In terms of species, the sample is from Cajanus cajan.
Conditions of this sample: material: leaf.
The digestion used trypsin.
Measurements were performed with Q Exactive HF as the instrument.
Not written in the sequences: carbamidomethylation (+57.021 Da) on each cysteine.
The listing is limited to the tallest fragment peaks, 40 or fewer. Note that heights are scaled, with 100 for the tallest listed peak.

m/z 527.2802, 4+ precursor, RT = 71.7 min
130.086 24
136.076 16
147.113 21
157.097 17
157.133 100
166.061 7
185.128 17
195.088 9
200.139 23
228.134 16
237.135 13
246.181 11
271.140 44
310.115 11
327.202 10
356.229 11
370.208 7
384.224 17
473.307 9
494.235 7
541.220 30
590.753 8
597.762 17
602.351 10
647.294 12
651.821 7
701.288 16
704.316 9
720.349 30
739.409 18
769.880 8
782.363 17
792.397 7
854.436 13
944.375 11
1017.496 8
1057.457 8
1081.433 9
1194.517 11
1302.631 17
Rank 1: ALGVNLVHGDLYDHENLVK (99%)
Mods: none; Formula: C94H148N26O29; Error: +0.5 ppm; Matched intensity: 74%; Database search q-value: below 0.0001; From protein: Isoflavone reductase isogeny (KK1_019201, A0A151TC16); Organism: Cajanus cajan; Neutral mass: 2105.092 Da; Stretches of unproven order: A1-L2, G3-L6, G9-L11, N16-L17
Labelled peaks: 130.086 is y1-NH3, 136.076 is imm Y, 147.113 is y1, 157.097 is int. GV, 157.133 is a2, 185.128 is b2, 195.088 is int. HG, 200.139 is int. NL-CO, 228.134 is int. NL, 237.135 is int. VH, 246.181 is y2, 271.140 is int. GVN, 310.115 is int. HGD, 327.202 is int. VNL, 370.208 is y6++, 384.224 is int. LGVN, 473.307 is y4, 494.235 is int. HENL, 602.351 is y5, 651.821 is y11++, 720.349 is y12++, 739.409 is y6, 769.880 is y13++, 854.436 is y7, 1017.496 is y8, 1302.631 is y11